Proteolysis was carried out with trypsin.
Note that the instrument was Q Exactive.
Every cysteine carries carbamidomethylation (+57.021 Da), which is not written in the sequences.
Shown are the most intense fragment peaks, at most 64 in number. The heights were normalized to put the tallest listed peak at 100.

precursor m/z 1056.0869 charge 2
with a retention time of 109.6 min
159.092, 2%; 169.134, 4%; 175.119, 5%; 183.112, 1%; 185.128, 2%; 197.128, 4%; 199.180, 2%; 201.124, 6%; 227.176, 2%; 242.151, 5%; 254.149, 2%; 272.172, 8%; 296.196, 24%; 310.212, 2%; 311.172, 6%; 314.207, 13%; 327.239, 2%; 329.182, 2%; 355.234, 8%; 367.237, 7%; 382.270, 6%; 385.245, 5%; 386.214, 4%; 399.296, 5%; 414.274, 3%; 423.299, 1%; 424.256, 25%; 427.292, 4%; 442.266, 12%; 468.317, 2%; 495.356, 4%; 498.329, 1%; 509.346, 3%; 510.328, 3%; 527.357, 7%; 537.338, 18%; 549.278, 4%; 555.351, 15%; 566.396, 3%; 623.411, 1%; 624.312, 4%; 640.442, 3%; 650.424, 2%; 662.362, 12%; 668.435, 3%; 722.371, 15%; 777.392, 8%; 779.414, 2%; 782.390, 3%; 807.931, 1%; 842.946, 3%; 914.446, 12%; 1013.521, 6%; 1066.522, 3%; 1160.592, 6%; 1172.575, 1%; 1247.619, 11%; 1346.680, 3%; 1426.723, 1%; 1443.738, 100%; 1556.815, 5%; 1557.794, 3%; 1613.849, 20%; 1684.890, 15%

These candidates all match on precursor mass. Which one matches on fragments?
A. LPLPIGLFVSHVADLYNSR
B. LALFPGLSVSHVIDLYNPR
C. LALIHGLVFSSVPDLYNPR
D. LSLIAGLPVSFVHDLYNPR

Answer: D

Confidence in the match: confident, 99%
Marked peaks: internal PV-CO = 169.134, y1 = 175.119, b2-H2O = 183.112, internal IA = 185.128, internal PV = 197.128, internal LI-CO = 199.180, b2 = 201.124, internal LI = 227.176, internal IAG = 242.151, y2 = 272.172, b3-H2O = 296.196, internal LPV = 310.212, b3 = 314.207, internal LIAG = 355.234, internal GLPV = 367.237, internal SLIA = 385.245, y3 = 386.214, a4 = 399.296, b4 = 427.292, b5 = 498.329, a6 = 527.357, b6-H2O = 537.338, y4 = 549.278, b6 = 555.351, y10²⁺ = 624.312, a7 = 640.442, b7-H2O = 650.424, y5 = 662.362, b7 = 668.435, y12²⁺ = 722.371, y6 = 777.392, y15²⁺ = 842.946, y7 = 914.446, y8 = 1013.521, y9 = 1160.592, y10 = 1247.619, y11 = 1346.680, y12-NH3 = 1426.723, y12 = 1443.738, y13 = 1556.815, y14 = 1613.849, y15 = 1684.890